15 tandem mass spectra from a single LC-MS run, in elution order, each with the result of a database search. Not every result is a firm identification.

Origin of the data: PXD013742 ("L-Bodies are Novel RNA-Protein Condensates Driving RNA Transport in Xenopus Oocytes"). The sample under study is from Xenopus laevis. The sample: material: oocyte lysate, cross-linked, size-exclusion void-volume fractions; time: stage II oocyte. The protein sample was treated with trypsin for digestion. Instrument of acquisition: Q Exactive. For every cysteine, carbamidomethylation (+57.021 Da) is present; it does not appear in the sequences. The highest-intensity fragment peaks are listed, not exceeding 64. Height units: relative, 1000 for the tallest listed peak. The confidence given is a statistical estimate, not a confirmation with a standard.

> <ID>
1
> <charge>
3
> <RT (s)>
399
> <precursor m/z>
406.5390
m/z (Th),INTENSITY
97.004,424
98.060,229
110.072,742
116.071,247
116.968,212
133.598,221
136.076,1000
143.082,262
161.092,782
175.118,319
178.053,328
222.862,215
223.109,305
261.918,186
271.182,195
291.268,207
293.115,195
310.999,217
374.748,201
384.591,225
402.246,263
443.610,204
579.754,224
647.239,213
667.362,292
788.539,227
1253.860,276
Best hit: no peptide assigned

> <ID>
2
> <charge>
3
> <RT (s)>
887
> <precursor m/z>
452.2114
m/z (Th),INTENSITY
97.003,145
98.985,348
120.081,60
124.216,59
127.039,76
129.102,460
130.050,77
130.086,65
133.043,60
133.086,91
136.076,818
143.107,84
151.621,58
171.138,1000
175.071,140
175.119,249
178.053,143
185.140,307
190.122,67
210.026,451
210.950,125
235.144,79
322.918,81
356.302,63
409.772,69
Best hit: unidentified

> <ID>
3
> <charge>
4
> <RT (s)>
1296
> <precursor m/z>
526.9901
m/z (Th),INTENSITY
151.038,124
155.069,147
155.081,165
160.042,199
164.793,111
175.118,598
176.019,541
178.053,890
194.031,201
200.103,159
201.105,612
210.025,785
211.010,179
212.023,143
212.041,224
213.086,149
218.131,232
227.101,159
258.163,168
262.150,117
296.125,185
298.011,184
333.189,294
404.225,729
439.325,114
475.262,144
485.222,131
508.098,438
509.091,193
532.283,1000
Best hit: GKCEHLQDYPDTEGAAASR (prob. 0.90)
Peak labels: 175.12 = y(1); 200.10 = internal-GAA; 262.15 = y(2); 333.19 = y(3); 404.23 = y(4); 475.26 = y(5); 532.28 = y(6)

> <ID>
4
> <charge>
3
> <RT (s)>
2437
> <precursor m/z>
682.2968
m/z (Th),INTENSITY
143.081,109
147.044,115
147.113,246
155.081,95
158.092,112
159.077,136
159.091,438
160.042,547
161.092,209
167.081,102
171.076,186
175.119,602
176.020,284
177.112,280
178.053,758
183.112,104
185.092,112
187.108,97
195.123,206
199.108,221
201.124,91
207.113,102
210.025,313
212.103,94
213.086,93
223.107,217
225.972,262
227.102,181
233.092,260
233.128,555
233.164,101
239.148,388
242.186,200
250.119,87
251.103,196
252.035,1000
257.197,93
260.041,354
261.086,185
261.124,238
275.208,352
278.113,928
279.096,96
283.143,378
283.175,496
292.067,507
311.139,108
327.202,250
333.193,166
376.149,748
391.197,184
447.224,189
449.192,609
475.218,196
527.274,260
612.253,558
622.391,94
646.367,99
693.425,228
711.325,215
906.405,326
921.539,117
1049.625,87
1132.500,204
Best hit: STPYDVYSPETYDGHWK (prob. 0.75)
Peak labels: 147.11 = y(1); 159.09 = imm(W); 161.09 = a(2); 171.08 = b(2)-H2O; 333.19 = y(2); 527.27 = y(4); 906.41 = y(7); 1132.50 = y(9)

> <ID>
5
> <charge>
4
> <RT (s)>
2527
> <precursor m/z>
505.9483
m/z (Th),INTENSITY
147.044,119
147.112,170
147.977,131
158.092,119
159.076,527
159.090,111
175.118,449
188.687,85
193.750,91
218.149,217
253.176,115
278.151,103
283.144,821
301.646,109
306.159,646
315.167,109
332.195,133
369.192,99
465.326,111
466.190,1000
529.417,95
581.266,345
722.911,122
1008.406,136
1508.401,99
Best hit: unidentified

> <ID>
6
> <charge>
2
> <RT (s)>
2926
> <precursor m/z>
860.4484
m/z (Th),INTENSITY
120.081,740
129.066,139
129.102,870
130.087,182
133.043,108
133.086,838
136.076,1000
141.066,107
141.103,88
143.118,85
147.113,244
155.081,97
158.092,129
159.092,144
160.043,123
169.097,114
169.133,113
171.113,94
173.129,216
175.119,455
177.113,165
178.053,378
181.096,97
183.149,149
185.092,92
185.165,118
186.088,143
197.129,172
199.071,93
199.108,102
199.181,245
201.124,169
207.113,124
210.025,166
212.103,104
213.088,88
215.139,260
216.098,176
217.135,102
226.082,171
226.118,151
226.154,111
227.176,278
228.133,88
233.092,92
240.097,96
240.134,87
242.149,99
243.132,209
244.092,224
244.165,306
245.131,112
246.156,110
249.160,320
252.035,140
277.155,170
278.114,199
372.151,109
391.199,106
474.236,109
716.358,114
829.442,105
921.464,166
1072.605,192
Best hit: IYNEQPTFQLELPK (prob. 0.60)
Peak labels: 120.08 = imm(F); 129.10 = y(1)-H2O; 130.09 = y(1)-NH3; 136.08 = imm(Y); 147.11 = y(1); 226.15 = y(2)-H2O; 244.17 = y(2); 249.16 = a(2); 277.16 = b(2); 372.15 = internal-NEQ; 391.20 = b(3); 474.24 = internal-QPTF; 716.36 = internal-PTFQLE; 1072.61 = y(9)

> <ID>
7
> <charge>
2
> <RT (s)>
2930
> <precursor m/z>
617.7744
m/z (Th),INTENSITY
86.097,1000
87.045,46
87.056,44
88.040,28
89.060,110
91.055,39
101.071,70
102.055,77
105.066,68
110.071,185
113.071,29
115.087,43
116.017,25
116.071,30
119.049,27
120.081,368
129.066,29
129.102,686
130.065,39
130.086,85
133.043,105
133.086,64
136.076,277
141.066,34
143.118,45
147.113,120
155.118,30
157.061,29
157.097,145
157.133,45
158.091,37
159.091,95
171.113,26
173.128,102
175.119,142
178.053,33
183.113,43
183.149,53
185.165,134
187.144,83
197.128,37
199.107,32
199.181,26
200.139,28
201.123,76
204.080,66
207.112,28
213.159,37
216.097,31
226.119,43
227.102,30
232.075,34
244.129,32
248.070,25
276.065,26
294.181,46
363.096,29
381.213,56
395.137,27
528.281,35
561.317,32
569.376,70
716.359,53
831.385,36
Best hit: not identified

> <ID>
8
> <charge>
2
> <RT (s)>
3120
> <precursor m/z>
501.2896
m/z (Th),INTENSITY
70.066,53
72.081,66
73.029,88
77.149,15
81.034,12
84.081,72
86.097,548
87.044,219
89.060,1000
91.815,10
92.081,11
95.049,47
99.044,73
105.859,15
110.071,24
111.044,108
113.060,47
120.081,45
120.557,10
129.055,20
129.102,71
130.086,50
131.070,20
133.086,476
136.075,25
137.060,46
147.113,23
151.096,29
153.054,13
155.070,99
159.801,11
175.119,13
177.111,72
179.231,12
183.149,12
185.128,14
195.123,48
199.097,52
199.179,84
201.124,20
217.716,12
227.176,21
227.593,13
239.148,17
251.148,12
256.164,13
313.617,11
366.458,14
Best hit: unassigned

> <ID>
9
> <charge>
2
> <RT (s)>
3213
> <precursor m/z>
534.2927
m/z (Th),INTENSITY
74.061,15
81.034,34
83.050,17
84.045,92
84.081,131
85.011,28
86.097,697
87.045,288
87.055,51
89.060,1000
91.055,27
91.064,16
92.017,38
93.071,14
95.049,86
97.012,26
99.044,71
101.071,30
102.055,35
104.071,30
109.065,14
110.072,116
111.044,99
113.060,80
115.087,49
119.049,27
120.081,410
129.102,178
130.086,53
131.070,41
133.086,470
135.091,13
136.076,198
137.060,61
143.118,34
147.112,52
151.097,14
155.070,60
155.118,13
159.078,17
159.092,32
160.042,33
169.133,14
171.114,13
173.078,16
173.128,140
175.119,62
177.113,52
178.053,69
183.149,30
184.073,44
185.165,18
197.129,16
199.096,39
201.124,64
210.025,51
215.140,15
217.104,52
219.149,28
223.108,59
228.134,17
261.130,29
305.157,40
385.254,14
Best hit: no confident match

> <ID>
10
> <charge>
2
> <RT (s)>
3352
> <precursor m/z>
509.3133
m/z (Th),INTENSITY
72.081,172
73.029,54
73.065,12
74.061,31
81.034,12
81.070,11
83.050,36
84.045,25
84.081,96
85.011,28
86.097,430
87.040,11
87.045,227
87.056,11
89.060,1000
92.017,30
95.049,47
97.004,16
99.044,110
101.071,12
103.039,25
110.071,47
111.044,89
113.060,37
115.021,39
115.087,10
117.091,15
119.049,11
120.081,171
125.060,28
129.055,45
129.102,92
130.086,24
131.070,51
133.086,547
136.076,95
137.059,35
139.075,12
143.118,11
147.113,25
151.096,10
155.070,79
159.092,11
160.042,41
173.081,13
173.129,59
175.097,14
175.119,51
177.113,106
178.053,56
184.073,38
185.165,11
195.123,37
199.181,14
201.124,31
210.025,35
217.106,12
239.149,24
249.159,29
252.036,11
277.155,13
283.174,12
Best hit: none found

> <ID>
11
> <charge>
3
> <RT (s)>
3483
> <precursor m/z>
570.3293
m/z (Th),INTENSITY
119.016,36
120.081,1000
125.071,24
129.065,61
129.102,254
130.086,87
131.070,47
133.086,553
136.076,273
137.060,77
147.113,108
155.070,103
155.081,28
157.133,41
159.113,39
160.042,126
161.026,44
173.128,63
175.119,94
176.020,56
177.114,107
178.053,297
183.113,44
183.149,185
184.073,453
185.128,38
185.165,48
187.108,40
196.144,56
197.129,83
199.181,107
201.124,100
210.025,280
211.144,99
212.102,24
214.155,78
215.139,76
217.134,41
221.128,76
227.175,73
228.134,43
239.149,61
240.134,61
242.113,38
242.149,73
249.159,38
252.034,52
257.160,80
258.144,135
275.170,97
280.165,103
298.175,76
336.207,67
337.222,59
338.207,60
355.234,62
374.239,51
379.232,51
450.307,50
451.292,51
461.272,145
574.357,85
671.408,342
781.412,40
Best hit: QILLYSATFPLSVQK via the M+1 peak (prob. 0.90)
Peak labels: 120.08 = imm(F); 129.10 = y(1)-H2O; 130.09 = y(1)-NH3; 136.08 = imm(Y); 147.11 = y(1); 214.16 = a(2); 242.15 = b(2); 257.16 = y(2)-H2O; 258.14 = y(2)-NH3; 275.17 = y(2); 280.17 = internal-PLS-H2O; 298.18 = internal-PLS; 336.21 = y(6)^2; 337.22 = b(3)-H2O; 338.21 = b(3)-NH3; 355.23 = b(3); 374.24 = y(3); 450.31 = b(4)-H2O; 451.29 = b(4)-NH3; 461.27 = y(4); 574.36 = y(5); 671.41 = y(6)

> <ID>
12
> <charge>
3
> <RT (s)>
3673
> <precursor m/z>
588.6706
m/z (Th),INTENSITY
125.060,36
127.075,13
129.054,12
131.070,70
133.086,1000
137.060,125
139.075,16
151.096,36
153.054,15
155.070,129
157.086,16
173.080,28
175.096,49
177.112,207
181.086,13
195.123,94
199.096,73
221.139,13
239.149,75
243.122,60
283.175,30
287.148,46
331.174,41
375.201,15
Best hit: not identified

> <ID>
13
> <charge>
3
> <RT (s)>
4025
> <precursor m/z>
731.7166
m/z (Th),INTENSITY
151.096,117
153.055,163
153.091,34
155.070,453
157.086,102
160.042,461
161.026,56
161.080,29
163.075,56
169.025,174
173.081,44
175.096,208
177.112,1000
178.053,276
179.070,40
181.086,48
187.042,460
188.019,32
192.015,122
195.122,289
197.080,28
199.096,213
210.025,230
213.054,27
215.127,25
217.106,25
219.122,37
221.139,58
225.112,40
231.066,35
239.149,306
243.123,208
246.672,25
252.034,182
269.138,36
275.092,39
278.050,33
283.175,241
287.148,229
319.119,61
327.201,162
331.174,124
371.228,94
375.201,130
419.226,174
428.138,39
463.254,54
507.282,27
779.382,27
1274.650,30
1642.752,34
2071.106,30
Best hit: not identified

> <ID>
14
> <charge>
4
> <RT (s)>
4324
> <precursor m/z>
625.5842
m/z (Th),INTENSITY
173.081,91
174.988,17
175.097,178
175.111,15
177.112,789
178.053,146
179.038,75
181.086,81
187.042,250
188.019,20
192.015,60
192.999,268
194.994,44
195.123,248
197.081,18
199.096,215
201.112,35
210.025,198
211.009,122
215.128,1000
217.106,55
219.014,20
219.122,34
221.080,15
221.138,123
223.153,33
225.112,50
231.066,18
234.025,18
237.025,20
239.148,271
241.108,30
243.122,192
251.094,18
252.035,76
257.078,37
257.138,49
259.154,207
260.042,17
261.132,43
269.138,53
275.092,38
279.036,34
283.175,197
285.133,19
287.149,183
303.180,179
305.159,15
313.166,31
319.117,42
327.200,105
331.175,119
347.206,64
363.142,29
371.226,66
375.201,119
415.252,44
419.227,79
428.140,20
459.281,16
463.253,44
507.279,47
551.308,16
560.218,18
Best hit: unidentified

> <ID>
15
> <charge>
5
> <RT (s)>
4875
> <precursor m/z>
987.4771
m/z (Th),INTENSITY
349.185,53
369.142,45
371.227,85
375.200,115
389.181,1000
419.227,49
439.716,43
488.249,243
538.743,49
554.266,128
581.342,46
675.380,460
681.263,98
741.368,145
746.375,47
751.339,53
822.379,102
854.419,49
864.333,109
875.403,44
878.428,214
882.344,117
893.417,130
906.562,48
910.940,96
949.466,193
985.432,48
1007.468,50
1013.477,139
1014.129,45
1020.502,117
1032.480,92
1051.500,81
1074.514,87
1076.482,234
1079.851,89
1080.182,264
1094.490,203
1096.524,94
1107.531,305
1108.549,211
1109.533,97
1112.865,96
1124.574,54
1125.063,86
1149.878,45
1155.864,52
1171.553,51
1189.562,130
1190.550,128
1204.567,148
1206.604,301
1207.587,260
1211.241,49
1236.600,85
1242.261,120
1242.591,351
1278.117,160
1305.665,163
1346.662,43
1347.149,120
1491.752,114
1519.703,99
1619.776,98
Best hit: unknown